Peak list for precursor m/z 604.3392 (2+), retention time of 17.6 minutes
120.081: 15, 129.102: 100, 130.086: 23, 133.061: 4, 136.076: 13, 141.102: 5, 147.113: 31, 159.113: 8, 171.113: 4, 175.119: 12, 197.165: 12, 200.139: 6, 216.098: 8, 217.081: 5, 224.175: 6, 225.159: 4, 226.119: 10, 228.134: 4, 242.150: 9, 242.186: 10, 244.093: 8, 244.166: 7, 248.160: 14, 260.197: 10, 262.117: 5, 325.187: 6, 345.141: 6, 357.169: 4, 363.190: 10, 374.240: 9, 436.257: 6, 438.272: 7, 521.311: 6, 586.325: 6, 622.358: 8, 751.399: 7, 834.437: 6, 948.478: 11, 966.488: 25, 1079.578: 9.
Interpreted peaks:
| m/z | ion |
|---|---|
| 147.113 | y1+ +K |
| 260.197 | y2+ +I |
| 374.240 | y3+ +N |
| 521.311 | y4+ +F |
| 622.358 | y5+ +T |
| 751.399 | y6+ +E |
| 966.488 | y8+ +SQ |
| 1079.578 | y9+ +L |
| 242.186 | b2+ +KL |
| 586.325 | b5+ +SQE |
| 834.437 | b7+ +TF |
| 948.478 | b8+ +N |
| 129.102 | y1-H2O+ |
| 130.086 | y1-NH3+ |
| 224.175 | b2-H2O+ |
| 225.159 | b2-NH3+ |
| 200.139 | int(NI-CO) |
| 216.098 | int(SQ) |
| 228.134 | int(NI) |
| 262.117 | int(FN) |
| 345.141 | int(SQE) |
| 120.081 | immonium F |
ID: KLSQETFNIK
Certainty: secure, 99%
Modified residues: none | Matched intensity: 68% | Bond coverage: 8 of 9 | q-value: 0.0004 | Protein: Nibrin (Nbn, Q9R207) | Protein's organism: Mus musculus | Neutral mass: 1206.664 Da

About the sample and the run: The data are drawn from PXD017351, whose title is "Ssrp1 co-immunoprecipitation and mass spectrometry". Species of origin: Mus musculus. The sample: strain: E14 embryonic stem cells; material: cells; treatment: bait: 3HA-Ssrp1; extract: anti-HA immunoprecipitation. Proteins were subjected to digestion with trypsin. Tandem mass spectra were obtained on Q Exactive by means of HCD fragmentation.